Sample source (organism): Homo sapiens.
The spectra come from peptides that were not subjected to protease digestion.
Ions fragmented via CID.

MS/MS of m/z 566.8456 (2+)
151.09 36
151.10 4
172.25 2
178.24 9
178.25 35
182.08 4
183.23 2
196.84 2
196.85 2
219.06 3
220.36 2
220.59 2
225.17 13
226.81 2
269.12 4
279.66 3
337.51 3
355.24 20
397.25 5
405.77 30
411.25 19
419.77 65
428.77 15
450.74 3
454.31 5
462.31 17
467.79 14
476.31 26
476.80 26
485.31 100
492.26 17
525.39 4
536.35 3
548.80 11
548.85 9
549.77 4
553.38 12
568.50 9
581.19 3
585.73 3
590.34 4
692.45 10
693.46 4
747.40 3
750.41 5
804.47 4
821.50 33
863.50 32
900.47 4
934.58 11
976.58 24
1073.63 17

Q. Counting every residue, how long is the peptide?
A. The peptide is 9 residues long.

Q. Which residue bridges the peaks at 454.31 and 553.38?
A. The gap is 99.07, which matches valine (V), residue mass 99.07.

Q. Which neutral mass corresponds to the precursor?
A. Result 1131.677 Da; calc: (m/z − 1.00728) × 2.

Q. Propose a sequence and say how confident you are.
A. RILAVREIY, firm, 99%

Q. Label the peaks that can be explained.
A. y1 = 182.08; y6 = 750.41; y7 = 863.50; y8 = 976.58; b4 = 454.31; b5 = 553.38; b6++ = 355.24; b7++ = 419.77; b8++ = 476.31; b5-NH3 = 536.35; b6-NH3 = 692.45; b7-NH3 = 821.50; b7-NH3++ = 411.25; b8-NH3 = 934.58; b8-NH3++ = 467.79; a5 = 525.39

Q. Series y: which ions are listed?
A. y1, y6, y7 and y8.